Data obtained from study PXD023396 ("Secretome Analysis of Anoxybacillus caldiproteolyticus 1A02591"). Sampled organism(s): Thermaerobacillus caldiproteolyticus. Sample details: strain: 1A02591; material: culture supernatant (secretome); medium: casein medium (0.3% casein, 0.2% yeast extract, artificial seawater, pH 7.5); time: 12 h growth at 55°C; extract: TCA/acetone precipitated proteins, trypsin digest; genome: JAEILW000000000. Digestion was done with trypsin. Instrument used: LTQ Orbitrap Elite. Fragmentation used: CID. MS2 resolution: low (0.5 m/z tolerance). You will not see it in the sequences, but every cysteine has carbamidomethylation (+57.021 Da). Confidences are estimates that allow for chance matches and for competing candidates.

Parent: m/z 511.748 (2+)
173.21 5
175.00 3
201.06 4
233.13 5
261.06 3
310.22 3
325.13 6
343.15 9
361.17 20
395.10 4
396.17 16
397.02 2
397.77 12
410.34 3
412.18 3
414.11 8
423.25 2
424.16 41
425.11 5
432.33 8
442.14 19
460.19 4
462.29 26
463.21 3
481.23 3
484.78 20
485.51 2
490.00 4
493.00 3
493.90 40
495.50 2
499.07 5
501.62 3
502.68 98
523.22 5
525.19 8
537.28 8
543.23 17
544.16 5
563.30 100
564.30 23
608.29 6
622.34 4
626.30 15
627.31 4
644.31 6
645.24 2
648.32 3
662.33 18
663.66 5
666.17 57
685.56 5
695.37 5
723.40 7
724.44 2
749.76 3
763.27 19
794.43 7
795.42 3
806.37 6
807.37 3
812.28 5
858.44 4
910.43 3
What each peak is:
b4-H2O: 343.15
y2 or b4: 361.17
b5-H2O: 442.14
b5: 460.19
y3: 462.29
y3 13C: 463.21
precursor-H2O^2+: 502.68
b6-H2O: 543.23
b6-H2O 13C: 544.16
y4: 563.30
y4 13C: 564.30
y5 or b7: 662.33
y7: 806.37
y7 13C: 807.37
Call: ESGSVTTWR
Est. probability: 0.99
Not ruled out: none found
Modifications: none | Molecular formula: C43H67N13O16 | Monoisotopic mass: 1021.4829 Da | Explained intensity: 47% | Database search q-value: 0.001 | Protein: Putative amidohydrolase (HNR31_001649, A0A7V9Z6C6) | Position in protein: 266-274 | Observed mass: 1021.481 Da | Residues the ladder does not order: E1-S2, G3-V5, T7-R9